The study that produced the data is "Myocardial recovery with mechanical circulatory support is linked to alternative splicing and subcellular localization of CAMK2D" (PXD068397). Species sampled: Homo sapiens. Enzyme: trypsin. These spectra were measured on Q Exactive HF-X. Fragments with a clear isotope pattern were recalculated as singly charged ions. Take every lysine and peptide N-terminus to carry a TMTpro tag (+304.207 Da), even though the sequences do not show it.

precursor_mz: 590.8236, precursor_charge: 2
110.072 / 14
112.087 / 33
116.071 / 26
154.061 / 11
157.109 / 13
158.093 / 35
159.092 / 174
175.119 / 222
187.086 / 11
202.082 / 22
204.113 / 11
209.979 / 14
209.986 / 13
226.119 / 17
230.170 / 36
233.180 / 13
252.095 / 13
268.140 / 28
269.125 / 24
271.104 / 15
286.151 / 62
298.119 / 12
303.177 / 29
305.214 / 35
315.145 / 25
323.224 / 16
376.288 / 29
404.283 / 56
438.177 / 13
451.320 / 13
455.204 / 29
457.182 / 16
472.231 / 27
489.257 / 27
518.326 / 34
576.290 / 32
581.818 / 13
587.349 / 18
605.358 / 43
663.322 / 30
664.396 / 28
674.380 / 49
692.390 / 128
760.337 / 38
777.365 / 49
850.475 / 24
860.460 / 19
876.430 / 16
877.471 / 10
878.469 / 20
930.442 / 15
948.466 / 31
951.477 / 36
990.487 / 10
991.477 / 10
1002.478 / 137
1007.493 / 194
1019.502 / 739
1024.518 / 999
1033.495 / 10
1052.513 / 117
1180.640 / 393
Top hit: VNSSWQR (confident, 99%)
Modifications: only the fixed ones | Molecular formula: C45[13C]7H82N14[15N]2O15 | Theoretical neutral mass: 1179.6321 Da | Mass error: +0.5 ppm | Intensity explained: 38% | Bonds covered: 6 of 6 | From protein: Pyridoxal phosphate homeostasis protein (PLPBP, O94903) | Species: Homo sapiens | Neutral mass: 1179.633 Da
Explained peaks:
110.072 / 14 [unknown]
112.087 / 33 [imm. R-NH3]
116.071 / 26 [unknown]
154.061 / 11 [unknown]
157.109 / 13 [y1-H2O]
158.093 / 35 [y1-NH3]
159.092 / 174 [imm. W]
175.119 / 222 [y1]
187.086 / 11 [unknown]
202.082 / 22 [unknown]
204.113 / 11 [unknown]
209.979 / 14 [unknown]
209.986 / 13 [unknown]
226.119 / 17 [unknown]
230.170 / 36 [unknown]
233.180 / 13 [unknown]
252.095 / 13 [unknown]
268.140 / 28 [unknown]
269.125 / 24 [unknown]
271.104 / 15 [unknown]
286.151 / 62 [y2-NH3]
298.119 / 12 [unknown]
303.177 / 29 [y2]
305.214 / 35 [cleaved tag]
315.145 / 25 [unknown]
323.224 / 16 [unknown]
376.288 / 29 [a1]
404.283 / 56 [b1]
438.177 / 13 [unknown]
451.320 / 13 [unknown]
455.204 / 29 [unknown]
457.182 / 16 [unknown]
472.231 / 27 [y3-NH3]
489.257 / 27 [y3]
518.326 / 34 [b2]
576.290 / 32 [y4]
581.818 / 13 [prec-H2O^2]
587.349 / 18 [b3-H2O]
605.358 / 43 [b3]
663.322 / 30 [y5]
664.396 / 28 [a4]
674.380 / 49 [b4-H2O]
692.390 / 128 [b4]
760.337 / 38 [y6-NH3]
777.365 / 49 [y6]
850.475 / 24 [a5]
860.460 / 19 [b5-H2O]
876.430 / 16 [unknown]
877.471 / 10 [unknown]
878.469 / 20 [b5]
930.442 / 15 [unknown]
948.466 / 31 [unknown]
951.477 / 36 [unknown]
990.487 / 10 [unknown]
991.477 / 10 [unknown]
1002.478 / 137 [unknown]
1007.493 / 194 [unknown]
1019.502 / 739 [unknown]
1024.518 / 999 [unknown]
1033.495 / 10 [unknown]
1052.513 / 117 [unknown]
1180.640 / 393 [prec]